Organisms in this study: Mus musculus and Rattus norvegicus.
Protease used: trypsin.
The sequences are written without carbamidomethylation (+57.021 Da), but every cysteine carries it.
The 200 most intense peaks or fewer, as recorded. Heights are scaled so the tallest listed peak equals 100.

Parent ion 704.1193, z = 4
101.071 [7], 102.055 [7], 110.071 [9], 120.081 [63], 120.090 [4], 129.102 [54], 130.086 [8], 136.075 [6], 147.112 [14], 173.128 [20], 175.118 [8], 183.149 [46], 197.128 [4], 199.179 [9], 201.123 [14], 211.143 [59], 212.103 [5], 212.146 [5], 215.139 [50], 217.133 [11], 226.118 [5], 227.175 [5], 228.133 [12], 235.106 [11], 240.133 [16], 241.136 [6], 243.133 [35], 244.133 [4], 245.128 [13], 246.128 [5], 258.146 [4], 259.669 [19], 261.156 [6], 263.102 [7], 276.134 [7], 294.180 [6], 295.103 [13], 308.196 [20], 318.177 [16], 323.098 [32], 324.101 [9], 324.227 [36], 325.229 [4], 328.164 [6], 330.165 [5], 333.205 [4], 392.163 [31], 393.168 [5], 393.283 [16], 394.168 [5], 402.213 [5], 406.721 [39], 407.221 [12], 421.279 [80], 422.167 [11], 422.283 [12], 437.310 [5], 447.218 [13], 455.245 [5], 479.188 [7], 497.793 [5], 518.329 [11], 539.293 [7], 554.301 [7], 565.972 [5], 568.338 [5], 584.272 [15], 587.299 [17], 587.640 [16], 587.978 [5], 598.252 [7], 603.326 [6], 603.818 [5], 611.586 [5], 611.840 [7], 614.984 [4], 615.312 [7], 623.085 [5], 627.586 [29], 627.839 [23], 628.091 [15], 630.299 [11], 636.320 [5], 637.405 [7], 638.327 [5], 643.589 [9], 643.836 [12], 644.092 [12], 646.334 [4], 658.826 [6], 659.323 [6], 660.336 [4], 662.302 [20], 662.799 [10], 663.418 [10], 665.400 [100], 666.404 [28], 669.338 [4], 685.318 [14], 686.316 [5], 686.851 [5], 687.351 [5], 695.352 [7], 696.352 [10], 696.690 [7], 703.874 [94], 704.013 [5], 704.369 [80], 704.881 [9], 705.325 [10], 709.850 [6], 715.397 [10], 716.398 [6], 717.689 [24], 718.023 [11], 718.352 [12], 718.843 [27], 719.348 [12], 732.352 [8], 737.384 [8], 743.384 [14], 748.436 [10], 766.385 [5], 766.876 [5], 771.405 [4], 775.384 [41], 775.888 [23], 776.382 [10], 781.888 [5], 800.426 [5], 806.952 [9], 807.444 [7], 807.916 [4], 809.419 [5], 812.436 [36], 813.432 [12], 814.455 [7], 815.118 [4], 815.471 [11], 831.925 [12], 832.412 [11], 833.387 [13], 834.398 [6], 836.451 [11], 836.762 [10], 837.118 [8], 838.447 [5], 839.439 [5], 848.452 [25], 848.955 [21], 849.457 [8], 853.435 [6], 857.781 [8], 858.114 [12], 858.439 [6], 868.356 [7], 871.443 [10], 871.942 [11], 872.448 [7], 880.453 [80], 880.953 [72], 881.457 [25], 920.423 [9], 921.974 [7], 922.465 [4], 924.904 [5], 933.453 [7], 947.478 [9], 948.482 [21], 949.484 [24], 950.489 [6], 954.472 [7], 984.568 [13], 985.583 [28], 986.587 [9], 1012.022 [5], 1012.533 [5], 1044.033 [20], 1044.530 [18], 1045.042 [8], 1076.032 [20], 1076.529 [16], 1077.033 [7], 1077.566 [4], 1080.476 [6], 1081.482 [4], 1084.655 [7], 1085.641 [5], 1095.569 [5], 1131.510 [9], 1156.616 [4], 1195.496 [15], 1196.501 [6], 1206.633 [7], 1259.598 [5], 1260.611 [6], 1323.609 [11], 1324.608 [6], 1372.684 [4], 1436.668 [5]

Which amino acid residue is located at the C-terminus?
K, that is, lysine.

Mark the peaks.
147.11 (y1), 261.16 (y2), 318.18 (y3), 447.22 (y4), 584.27 (y5), 685.32 (y6), 933.45 (y8), 1080.48 (y9), 1195.50 (y10), 598.25 (y10(2+)), 1323.61 (y11), 662.30 (y11(2+)), 1436.67 (y12), 718.84 (y12(2+)), 775.38 (y13(2+)), 831.93 (y14(2+)), 880.45 (y15(2+)), 587.30 (y15(3+)), 636.32 (y16(3+)), 1076.03 (y18(2+)), 717.69 (y18(3+)), 857.78 (y22(3+)), 643.59 (y22(4+)), 243.13 (b2), 129.10 (y1-H2O), 130.09 (y1-NH3), 244.13 (y2-NH3), 1131.51 (y10-CH4SO), 1259.60 (y11-CH4SO), 630.30 (y11-CH4SO(2+)), 1372.68 (y12-CH4SO), 686.85 (y12-CH4SO(2+)), 743.38 (y13-CH4SO(2+)), 766.39 (y13-H2O(2+)), 766.88 (y13-NH3(2+)), 848.45 (y15-CH4SO(2+)), 871.44 (y15-H2O(2+)), 1044.03 (y18-CH4SO(2+)), 215.14 (a2), 308.20 (int(PPL)), 324.23 (int(PLI)), 392.16 (int(PFM[Oxidation])), 421.28 (int(PPLI)), 437.31 (int(PLLI)), 518.33 (int(PPLIP)), 665.40 (int(PPLIPF)), 102.06 (E immonium), 110.07 (H immonium), 120.08 (F immonium), 325.23 (int(PLI) 13C), 393.17 (int(PFM[Oxidation]) 13C), 422.28 (int(PPLI) 13C), 587.64 (y15(3+) 13C), 587.98 (y15(3+) 13C2), 643.84 (y22(4+) 13C), 644.09 (y22(4+) 13C2), 662.80 (y11(2+) 13C), 666.40 (int(PPLIPF) 13C), 686.32 (y6 13C), 687.35 (y12-CH4SO(2+) 13C), 718.02 (y18(3+) 13C), 718.35 (y18(3+) 13C2), 719.35 (y12(2+) 13C), 775.89 (y13(2+) 13C), 776.38 (y13(2+) 13C2), 848.96 (y15-CH4SO(2+) 13C), 849.46 (y15-CH4SO(2+) 13C2), 858.11 (y22(3+) 13C), 858.44 (y22(3+) 13C2), 871.94 (y15-H2O(2+) 13C), 872.45 (y15-H2O(2+) 13C2), 880.95 (y15(2+) 13C), 881.46 (y15(2+) 13C2), 1044.53 (y18-CH4SO(2+) 13C), 1045.04 (y18-CH4SO(2+) 13C2), 1076.53 (y18(2+) 13C), 1077.03 (y18(2+) 13C2), 1081.48 (y9 13C), 1196.50 (y10 13C), 1260.61 (y11-CH4SO 13C), 1324.61 (y11 13C)

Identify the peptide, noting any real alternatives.
1) LEPPLIPFM[Oxidation]PLLIKDM[Oxidation]TFTHEGNK (firm, 99%)